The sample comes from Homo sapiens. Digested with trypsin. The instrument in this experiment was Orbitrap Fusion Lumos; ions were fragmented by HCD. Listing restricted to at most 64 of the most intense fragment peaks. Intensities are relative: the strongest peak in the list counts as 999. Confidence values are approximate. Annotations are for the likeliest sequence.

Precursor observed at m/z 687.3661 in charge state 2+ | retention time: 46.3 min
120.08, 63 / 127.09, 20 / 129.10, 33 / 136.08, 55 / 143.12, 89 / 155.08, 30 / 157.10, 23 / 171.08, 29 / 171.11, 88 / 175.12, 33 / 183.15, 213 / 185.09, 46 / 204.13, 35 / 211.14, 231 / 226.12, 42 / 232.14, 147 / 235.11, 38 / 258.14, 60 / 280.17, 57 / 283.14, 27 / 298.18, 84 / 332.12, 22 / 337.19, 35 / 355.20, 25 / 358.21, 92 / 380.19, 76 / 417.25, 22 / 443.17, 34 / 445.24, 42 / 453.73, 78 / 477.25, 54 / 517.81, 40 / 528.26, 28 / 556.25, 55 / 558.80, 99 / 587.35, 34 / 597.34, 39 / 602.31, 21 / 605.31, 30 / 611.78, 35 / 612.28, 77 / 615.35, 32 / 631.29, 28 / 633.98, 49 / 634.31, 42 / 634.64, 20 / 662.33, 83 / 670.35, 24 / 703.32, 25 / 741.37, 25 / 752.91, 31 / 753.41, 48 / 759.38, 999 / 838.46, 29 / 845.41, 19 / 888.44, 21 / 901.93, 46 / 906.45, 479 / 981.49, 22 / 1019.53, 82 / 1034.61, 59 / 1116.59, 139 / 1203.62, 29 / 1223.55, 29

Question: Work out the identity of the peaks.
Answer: [(120.08, "imm F"), (127.09, "internal-PG-CO"), (129.10, "y1-H2O"), (143.12, "a2"), (155.08, "internal-PG"), (157.10, "internal-SP-CO"), (171.11, "b2"), (183.15, "internal-PI-CO"), (185.09, "internal-SP"), (204.13, "y2"), (211.14, "internal-PI"), (258.14, "b3"), (280.17, "internal-LSP-H2O"), (283.14, "internal-PGGA"), (298.18, "internal-LSP"), (337.19, "b4-H2O"), (355.20, "b4"), (358.21, "internal-PIF"), (380.19, "y8(2+)"), (443.17, "internal-PGGAC[Carbamidomethyl]"), (445.24, "internal-SPIF"), (453.73, "y9(2+)"), (477.25, "y4"), (556.25, "internal-PGGAC[Carbamidomethyl]L"), (558.80, "y11(2+)"), (587.35, "a6"), (597.34, "b6-H2O"), (602.31, "y12(2+)"), (605.31, "y6"), (615.35, "b6"), (662.33, "y7"), (759.38, "y8"), (906.45, "y9"), (1019.53, "y10"), (1116.59, "y11"), (1203.62, "y12")]

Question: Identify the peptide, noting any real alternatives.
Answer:
#1 GLSPIFPGGAC[Carbamidomethyl]LGK, 0.99

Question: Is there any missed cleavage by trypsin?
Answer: No site was missed.

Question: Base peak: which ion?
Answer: mz=759.38; ion=y8; description=the last 8 residues (PGGACLGK), charge 1+

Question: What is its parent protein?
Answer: Elastin (ELN, P15502), residues 766 to 779.

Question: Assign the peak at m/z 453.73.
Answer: Peak m/z 453.73 -> y9(2+): the last 9 residues (FPGGACLGK), charge 2+.